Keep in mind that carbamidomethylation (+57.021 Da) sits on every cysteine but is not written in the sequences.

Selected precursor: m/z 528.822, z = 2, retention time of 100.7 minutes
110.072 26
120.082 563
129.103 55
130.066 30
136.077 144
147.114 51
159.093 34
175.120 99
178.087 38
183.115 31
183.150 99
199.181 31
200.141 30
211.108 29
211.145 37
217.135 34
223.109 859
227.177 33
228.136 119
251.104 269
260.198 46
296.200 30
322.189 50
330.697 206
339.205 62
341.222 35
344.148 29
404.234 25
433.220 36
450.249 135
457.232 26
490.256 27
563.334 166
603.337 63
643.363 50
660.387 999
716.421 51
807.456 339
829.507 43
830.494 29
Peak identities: 147.11 is y1 +K, 260.20 is y2 +I, 490.26 is y4 +DD, 603.34 is y5 +I, 716.42 is y6 +L, 829.51 is y7 +L, 228.14 is b2 +LN, 341.22 is b3 +L, 129.10 is y1-H2O, 211.11 is b2-NH3, 200.14 is a2
Candidate: LNLLIDDIK
Conf.: good
Lower-ranked matches: none close
Mods: none; Calculated mass: 1055.6227 Da; Bond coverage: 6 of 8; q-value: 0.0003; Measured neutral mass: 1055.629 Da
Likely interfering peptide: SYFPIQFR [z=2] - 175.12 is y1, 251.10 is b2, 322.19 is y2, 450.25 is y3, 563.33 is y4, 660.39 is y5, 807.46 is y6

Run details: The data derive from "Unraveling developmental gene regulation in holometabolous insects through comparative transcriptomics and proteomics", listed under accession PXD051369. The sample material stems from Bombyx mori. Proteolysis was carried out with trypsin. Setup: Orbitrap Exploris 480, HCD.